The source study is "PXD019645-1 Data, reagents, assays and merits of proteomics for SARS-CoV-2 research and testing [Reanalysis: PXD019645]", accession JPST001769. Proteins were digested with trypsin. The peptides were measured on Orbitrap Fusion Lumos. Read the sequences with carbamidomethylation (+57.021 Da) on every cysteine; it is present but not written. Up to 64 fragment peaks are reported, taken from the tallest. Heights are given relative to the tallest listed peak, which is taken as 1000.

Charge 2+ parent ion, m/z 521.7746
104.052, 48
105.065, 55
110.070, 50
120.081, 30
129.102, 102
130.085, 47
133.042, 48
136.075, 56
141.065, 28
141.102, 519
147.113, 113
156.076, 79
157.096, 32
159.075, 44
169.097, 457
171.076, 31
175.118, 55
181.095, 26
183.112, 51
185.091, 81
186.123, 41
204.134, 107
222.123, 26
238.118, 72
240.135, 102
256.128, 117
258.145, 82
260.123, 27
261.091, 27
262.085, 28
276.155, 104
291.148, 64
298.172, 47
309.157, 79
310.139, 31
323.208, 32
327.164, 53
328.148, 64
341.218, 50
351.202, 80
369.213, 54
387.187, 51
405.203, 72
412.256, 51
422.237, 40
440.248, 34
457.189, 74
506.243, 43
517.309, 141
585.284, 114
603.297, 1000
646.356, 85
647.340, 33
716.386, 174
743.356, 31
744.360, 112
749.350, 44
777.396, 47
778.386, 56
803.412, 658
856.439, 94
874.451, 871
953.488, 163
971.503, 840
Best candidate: APASLPTEEK (99%)
Mods: none | Calculated mass: 1041.5342 Da | Precursor error: +0.4 ppm | Intensity explained: 79% | Precursor neutral mass: 1041.535 Da | Stretches of unproven order: none
Fragment matches:
ion	m/z
y1	147.113
y2	276.155
y3	405.203
y4	506.243
y5	603.297
y6	716.386
y7	803.412
y8	874.451
y9	971.503
b2	169.097
b3	240.135
b4	327.164
b5	440.248
y1-H2O	129.102
y1-NH3	130.085
y2-H2O	258.145
y3-H2O	387.187
y5-H2O	585.284
y8-H2O	856.439
y9-H2O	953.488
b3-H2O	222.123
b4-H2O	309.157
b5-H2O	422.237
a2	141.102
a5	412.256
internal-AS-H2O	141.065
internal-AS	159.075
internal-PAS-H2O	238.118
internal-PAS	256.128
internal-PTE-H2O	310.139
internal-PTE	328.148
internal-PASL	369.213
internal-PTEE	457.189